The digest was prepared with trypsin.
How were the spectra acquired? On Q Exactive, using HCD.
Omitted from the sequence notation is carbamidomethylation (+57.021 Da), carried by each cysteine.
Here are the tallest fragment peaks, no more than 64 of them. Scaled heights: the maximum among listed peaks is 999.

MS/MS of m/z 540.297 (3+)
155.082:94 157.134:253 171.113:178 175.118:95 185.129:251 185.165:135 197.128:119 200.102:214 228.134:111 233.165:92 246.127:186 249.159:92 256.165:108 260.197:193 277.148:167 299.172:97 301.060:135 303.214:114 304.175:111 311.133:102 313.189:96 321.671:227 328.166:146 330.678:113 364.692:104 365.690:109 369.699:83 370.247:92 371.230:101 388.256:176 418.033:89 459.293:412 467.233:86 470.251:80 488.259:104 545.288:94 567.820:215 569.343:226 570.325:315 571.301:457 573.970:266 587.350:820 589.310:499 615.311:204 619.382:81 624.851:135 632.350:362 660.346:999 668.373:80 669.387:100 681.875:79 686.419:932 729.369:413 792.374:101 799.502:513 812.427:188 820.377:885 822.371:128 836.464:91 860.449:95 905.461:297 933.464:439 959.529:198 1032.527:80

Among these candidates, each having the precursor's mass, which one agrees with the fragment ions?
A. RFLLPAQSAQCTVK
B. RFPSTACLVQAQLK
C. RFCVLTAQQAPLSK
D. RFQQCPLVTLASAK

B
The number of matched b and y ions is 1 for A, 16 for B, 1 for C and 1 for D.

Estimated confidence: 0.99
Annotated peaks: 200.102 -> internal QA; 228.134 -> internal VQ; 260.197 -> y2; 299.172 -> internal VQA; 304.175 -> b2; 313.189 -> internal AQL; 321.671 -> b6-H2O++; 330.678 -> b6++; 370.247 -> y3-H2O; 371.230 -> y3-NH3; 388.256 -> y3; 459.293 -> y4; 467.233 -> b8++; 470.251 -> b4-H2O; 488.259 -> b4; 570.325 -> y5-NH3; 571.301 -> b5-H2O; 587.350 -> y5; 589.310 -> b5; 632.350 -> a6; 660.346 -> b6; 669.387 -> y6-NH3; 686.419 -> y6; 799.502 -> y7; 820.377 -> b7; 905.461 -> a8; 933.464 -> b8; 959.529 -> y8; 1032.527 -> b9